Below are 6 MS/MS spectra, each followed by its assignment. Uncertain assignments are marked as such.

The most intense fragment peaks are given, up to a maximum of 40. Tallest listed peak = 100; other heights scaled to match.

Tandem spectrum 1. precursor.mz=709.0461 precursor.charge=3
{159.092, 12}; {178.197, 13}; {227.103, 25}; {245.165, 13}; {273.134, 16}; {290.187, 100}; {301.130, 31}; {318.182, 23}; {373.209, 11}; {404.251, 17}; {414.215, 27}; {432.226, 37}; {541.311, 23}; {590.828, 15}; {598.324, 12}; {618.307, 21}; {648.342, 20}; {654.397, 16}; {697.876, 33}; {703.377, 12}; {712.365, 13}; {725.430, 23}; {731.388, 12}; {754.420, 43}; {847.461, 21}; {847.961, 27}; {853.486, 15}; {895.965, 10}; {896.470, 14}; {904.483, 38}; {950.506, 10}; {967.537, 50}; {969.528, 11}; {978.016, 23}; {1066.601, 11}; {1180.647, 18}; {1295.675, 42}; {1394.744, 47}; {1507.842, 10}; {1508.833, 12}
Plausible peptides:
- (cam)-LFNWIVDNVNQALHSAVK (0.70)
- anything else (0.30)
Labelled peaks:
immonium W: 159.092
internal-NW-CO: 273.134
a2: 290.187
internal-NW: 301.130
b2: 318.182
y4: 404.251
b3-H2O: 414.215
b3: 432.226
y5: 541.311
y11++: 590.828
b4: 618.307
y12++: 648.342
y6: 654.397
y13++: 697.876
parent-NH3+++: 703.377
y7: 725.430
b5: 731.388
y14++: 754.420
y15++: 847.461
y15++ M+1: 847.961
y8: 853.486
b15-H2O++: 895.965
b15-H2O++ M+1: 896.470
y16++: 904.483
y9-NH3: 950.506
y9: 967.537
y17++: 978.016
y10: 1066.601
y11: 1180.647
y12: 1295.675
y13: 1394.744
y14: 1507.842
y14 M+1: 1508.833

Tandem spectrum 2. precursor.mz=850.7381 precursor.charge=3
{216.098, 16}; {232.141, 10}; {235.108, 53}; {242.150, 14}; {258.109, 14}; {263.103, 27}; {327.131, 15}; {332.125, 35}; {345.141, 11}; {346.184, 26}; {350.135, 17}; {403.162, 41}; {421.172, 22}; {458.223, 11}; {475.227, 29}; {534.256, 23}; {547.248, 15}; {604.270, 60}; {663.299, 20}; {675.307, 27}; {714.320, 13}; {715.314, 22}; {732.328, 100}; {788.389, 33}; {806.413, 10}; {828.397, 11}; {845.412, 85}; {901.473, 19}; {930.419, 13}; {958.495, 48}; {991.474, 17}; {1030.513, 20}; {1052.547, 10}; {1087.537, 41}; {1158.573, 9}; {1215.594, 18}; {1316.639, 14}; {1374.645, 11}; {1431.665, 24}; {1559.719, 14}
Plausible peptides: unidentified

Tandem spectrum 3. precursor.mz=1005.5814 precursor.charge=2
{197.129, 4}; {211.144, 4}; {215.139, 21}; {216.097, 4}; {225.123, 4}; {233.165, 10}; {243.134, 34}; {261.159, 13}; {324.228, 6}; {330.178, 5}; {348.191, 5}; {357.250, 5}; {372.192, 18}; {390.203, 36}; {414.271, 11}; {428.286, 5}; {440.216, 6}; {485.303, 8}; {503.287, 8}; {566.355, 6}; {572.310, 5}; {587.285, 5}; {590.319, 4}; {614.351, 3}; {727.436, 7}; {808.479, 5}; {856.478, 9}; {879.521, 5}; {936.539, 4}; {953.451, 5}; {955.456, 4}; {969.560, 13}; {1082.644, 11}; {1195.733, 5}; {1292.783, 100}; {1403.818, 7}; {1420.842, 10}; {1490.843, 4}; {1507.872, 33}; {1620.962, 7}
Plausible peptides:
- EIFLSQPILLELE(cam)APLK (0.70)
- anything else (0.30)
Labelled peaks:
internal-PI: 211.144
a2: 215.139
internal-SQ: 216.097
b2-H2O: 225.123
internal-IF-CO: 233.165
b2: 243.134
internal-IF: 261.159
internal-PIL: 324.228
internal-FLS: 348.191
y3: 357.250
b3-H2O: 372.192
b3: 390.203
y4: 428.286
b4: 503.287
internal-PILLE: 566.355
b5-H2O: 572.310
b5: 590.319
y5: 614.351
y6: 727.436
y7: 856.478
y8: 969.560
y9: 1082.644
y10: 1195.733
y11: 1292.783
y12-NH3: 1403.818
y12: 1420.842
y13-NH3: 1490.843
y13: 1507.872
y14: 1620.962

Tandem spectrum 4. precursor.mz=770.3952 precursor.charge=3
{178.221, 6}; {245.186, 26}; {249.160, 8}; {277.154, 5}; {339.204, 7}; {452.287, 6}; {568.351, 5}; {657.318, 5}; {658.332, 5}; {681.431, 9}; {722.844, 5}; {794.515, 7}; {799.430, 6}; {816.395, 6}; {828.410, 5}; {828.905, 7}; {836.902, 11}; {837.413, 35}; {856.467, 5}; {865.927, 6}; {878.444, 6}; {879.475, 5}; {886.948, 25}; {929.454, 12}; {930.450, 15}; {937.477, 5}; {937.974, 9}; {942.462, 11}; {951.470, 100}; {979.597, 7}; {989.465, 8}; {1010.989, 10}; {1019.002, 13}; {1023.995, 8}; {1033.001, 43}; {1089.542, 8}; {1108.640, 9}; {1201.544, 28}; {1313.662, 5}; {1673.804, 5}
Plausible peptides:
- KTPIQILGQEPDAEMVEYLI with a sodium ion in place of a proton (+21.982 Da) (unlocalised) (0.90)
Labelled peaks:
y2: 245.186
internal-YL-CO: 249.160
internal-YL: 277.154
internal-PIQ: 339.204
internal-PIQI: 452.287
b5: 568.351
b6: 681.431
b7: 794.515
b15-H2O++: 828.410
b15-NH3++: 828.905
b15++: 837.413
b16++: 886.948
b17-H2O++: 942.462
b17++: 951.470
b9: 979.597
y8: 989.465
b18-H2O++: 1023.995
b18++: 1033.001
b19++: 1089.542
b10: 1108.640
y10: 1201.544

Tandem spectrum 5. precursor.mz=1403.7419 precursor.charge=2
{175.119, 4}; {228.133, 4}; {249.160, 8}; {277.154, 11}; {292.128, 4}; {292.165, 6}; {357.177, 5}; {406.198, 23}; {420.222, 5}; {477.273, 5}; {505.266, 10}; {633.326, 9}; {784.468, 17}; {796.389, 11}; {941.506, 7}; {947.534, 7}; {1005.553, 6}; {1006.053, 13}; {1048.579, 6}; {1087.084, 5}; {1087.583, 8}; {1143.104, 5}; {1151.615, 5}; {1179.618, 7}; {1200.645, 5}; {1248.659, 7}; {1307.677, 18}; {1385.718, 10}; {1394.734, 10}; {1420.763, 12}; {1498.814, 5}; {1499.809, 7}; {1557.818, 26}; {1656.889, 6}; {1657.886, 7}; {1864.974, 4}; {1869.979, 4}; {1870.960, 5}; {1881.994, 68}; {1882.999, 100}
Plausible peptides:
- YLEVQYKPQVHIQMTYPLQGLTR selected as M+1 (0.99)
Cleavages seen: 15 of 22
Labelled peaks:
y1: 175.119
internal-VQ: 228.133
a2: 249.160
b2: 277.154
internal-QY: 292.128
internal-YK: 292.165
internal-EVQ: 357.177
b3: 406.198
internal-QYK: 420.222
a4: 477.273
b4: 505.266
b5: 633.326
y7: 784.468
b6: 796.389
y16++: 941.506
y8: 947.534
y17++: 1005.553
y17++ M+1: 1006.053
y9: 1048.579
y18++: 1087.084
y18++ M+1: 1087.583
y10: 1179.618
y20++: 1200.645
b10: 1248.659
y11: 1307.677
b11: 1385.718
parent-NH3++: 1394.734
y12: 1420.763
b12: 1498.814
b12 M+1: 1499.809
y13: 1557.818
y14: 1656.889
y14 M+1: 1657.886
y16-NH3: 1864.974
y16: 1881.994
y16 M+1: 1882.999

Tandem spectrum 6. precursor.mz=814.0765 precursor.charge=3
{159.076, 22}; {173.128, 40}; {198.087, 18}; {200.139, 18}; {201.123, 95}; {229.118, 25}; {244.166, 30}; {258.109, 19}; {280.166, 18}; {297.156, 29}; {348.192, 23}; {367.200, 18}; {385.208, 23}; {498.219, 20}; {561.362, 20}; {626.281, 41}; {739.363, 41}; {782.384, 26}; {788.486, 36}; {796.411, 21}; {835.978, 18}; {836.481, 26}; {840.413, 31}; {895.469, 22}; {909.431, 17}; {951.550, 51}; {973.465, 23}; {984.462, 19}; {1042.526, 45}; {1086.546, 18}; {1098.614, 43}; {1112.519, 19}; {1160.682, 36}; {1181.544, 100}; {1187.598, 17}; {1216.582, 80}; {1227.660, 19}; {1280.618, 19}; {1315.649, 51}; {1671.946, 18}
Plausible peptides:
- DLAEEGVLE(cam)EAEFYNITSLIK (0.10)
- DLAEEGVLEE(cam)AEFYNITSLIK (0.10)
- DLAEE(cam)GVLEEAEFYNITSLIK (0.10)
- DLAE(cam)EGVLEEAEFYNITSLIK (0.10)
- anything else (0.60)
These differ only in where the modification sits.
Labelled peaks (first sequence):
a2: 201.123
b2: 229.118
y5: 561.362
y7: 788.486
y8: 951.550
y9: 1098.614
y10: 1227.660

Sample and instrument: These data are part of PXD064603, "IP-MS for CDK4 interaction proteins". Sample organism: Homo sapiens. enzyme=trypsin. Mass spectrometer Orbitrap Fusion Lumos, fragmentation HCD.